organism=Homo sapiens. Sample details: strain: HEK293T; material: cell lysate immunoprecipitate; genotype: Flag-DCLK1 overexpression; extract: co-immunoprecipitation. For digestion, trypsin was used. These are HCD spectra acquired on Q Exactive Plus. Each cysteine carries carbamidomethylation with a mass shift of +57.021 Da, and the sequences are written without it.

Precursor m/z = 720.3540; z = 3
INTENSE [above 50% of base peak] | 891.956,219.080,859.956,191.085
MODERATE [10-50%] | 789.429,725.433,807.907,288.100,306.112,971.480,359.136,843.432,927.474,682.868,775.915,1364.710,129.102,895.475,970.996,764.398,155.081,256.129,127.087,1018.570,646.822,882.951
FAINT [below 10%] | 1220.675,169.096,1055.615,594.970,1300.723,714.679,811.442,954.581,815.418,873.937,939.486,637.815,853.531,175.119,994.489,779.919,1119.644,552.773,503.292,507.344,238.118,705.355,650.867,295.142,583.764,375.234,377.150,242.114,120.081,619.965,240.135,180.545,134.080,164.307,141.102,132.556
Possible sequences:
1. M(ox)ASAPASYGSTTTKPM(ox)GLLSR, 99%
PTMs: oxidation on M1 and oxidation on M16 | Chemical formula: C90H151N25O32S2 | Calculated monoisotopic mass: 2158.0398 Da | Precursor error: +0.2 ppm | Matched intensity: 79% | Species: Homo sapiens | Precursor neutral mass: 2158.040 Da
Annotated peaks: 141.102 is AP-CO internal; 155.081 is b2-CH4SO; 169.096 is AP internal; 175.119 is y1; 191.085 is a2; 219.080 is b2; 238.118 is SAP-H2O internal; 240.135 is APA internal; 242.114 is b3-CH4SO; 256.129 is SAP internal; 288.100 is b3-H2O; 306.112 is b3; 359.136 is b4-H2O; 375.234 is y3; 377.150 is b4; 650.867 is y13-CH4SO 2+; 682.868 is y13 2+; 714.679 is precursor-NH3 3+; 725.433 is y7-CH4SO; 764.398 is y14 2+; 775.915 is y15-CH4SO 2+; 789.429 is y7; 807.907 is y15 2+; 843.432 is y16 2+; 853.531 is y8-CH4SO; 859.956 is y17-CH4SO 2+; 882.951 is y17-H2O 2+; 891.956 is y17 2+; 895.475 is y18-CH4SO 2+; 927.474 is y18 2+; 970.996 is y19 2+; 1018.570 is y9; 1055.615 is y10-CH4SO; 1220.675 is y11; 1300.723 is y13-CH4SO; 1364.710 is y13